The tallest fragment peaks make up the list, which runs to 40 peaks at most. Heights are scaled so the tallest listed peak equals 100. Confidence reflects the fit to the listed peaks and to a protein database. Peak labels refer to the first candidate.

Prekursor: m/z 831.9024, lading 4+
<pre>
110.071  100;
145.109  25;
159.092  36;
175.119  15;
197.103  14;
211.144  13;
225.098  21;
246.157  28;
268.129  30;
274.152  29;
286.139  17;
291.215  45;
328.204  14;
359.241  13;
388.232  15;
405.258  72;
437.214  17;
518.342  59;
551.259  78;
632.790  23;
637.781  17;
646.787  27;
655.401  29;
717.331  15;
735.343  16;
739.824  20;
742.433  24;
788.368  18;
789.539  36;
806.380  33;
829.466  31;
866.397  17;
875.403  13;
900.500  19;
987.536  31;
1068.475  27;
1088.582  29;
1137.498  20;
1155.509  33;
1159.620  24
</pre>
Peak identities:
110.071 → imm. H
145.109 → intact tag
159.092 → imm. W
197.103 → SH-CO internal
225.098 → SH internal
246.157 → a1
268.129 → TPS-H2O internal
274.152 → b1
286.139 → TPS internal
291.215 → y1
328.204 → y4(2+)
388.232 → y2-NH3
405.258 → y2
437.214 → b2
518.342 → y3
551.259 → b3
637.781 → b10-H2O(2+)
646.787 → b10(2+)
655.401 → y4
717.331 → b5-H2O
735.343 → b5
739.824 → b11(2+)
742.433 → y5
788.368 → b6-H2O
806.380 → b6
829.466 → y6
866.397 → b14-H2O(2+)
875.403 → b14(2+)
900.500 → y7
987.536 → y8
1068.475 → b8
1088.582 → y9
1137.498 → b9-H2O
1155.509 → b9
1159.620 → y10
Peptide: [iTRAQ4plex]-EYNPSAFDSHWLGTPSTMATSASSHLNK[iTRAQ4plex] (0.99)
Mods: an iTRAQ 4-plex tag on the N-terminus and an iTRAQ 4-plex tag on K28
Calculated monoisotopic mass: 3323.5761 Da
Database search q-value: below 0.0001
From protein: Glutamine synthetase (Glul, A0ABJ3FL53)
Protein's organism: Mus musculus
Residues whose order the peaks leave open: P4-S5, F7-D8, L12-T14, P15-M18

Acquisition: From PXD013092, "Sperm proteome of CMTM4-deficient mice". In terms of species, the sample is from Mus musculus. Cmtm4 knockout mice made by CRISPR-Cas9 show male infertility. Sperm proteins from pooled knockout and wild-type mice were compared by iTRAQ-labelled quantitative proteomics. The sample: material: sperm; itraq mix: Cmtm4 knockout and wild type. Protease: trypsin. Analysis was carried out on Q Exactive.